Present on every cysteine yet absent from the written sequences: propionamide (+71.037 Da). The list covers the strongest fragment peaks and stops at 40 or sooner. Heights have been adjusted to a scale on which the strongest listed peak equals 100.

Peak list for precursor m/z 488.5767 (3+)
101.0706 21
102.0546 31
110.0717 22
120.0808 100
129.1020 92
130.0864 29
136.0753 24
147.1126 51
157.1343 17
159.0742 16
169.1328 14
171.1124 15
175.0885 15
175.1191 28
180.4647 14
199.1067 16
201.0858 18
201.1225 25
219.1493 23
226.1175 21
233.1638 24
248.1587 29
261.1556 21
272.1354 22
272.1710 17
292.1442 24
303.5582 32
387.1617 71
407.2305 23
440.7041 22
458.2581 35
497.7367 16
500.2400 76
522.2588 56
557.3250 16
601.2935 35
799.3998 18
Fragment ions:
  129.1020 y_1-H2O
  387.1617 b_3
  522.2588 y_4
  147.1126 y_1
  601.2935 b_5
  458.2581 y_4-CH4SO
  130.0864 y_1-NH3
  292.1442 b_5-H2O++
  407.2305 y_3
  272.1354 b_2
  101.0706 immonium Q
  557.3250 y_5-CH4SO
Suggested sequence: RN(deam)DITNQVDLM(ox)K
Confidence: 99%
Molecular formula: C59H102N18O23S | Precursor mass error: -0.2 ppm | Bond coverage: 6 of 11 | Species: Bos taurus | Order not fixed by the main ion series: R1-N2, I4-T5, N6-V8, L10-M11

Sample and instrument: In terms of species, the sample is from Bos taurus. Sample conditions: strain: German Holstein; material: kidney cortex and medulla; medium: total mixed ration, 15% crude protein. The proteins underwent trypsin digestion. What were the spectra measured on? Q Exactive HF.